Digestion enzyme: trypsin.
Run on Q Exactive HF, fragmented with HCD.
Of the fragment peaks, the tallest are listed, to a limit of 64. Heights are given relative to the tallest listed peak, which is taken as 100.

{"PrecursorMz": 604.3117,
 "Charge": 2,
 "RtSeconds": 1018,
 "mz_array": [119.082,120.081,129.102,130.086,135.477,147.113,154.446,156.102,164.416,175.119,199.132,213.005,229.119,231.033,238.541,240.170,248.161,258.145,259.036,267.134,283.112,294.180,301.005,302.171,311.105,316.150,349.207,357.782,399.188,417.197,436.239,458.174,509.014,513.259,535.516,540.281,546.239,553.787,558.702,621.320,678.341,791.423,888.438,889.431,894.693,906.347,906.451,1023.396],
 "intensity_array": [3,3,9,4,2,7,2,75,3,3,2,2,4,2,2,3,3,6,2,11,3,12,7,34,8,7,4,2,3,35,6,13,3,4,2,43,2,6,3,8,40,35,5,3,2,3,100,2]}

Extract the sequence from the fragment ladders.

Given a precursor m/z of 604.3117 and a charge of 2+, the neutral mass equals 1206.609 Da.

y ladder as read from the C-terminus, with water plus a proton (19.018) as the base:
y1 147.113: +128.095 = K
y2 248.161: +101.048 = T
y3 349.207: +101.046 = T
y4 436.239: +87.032 = S
y6 621.320: +185.081 = a gap (could be A + N, or G + Q, in either order)
y7 678.341: +57.021 = G
y8 791.423: +113.082 = L/I
y9 906.451: +115.028 = D
Spacing between the final y ion and MH+: 301.17 = a stretch that the mass alone does not identify

In the b series, reading runs from the N-terminus and begins at a proton (1.007):
b ion 302.171: +301.164 = a stretch that the mass alone does not identify
b ion 417.197: +115.026 = D

Result: (301.164 Da)DLG(185.081 Da)STTK, incomplete where a mass is shown. L is written for L/I.

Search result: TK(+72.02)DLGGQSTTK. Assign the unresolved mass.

301.164: TK(+72.02), 301.164 by calculation
185.081: GQ, 185.080 by calculation
Total: 1206.609 Da calculated, 1206.609 Da from the precursor.

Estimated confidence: probable
Fragment ions: y1 = 147.11, y2 = 248.16, y3 = 349.21, y4 = 436.24, y6 = 621.32, y7 = 678.34, y8 = 791.42, y9 = 906.45, y10++ = 553.79, b2 = 302.17, b3 = 417.20, y1-H2O = 129.10, y1-NH3 = 130.09, y9-H2O = 888.44, y9-NH3 = 889.43, b3-H2O = 399.19, b4-NH3 = 513.26, int DL = 229.12, int K(+72.02)D = 316.15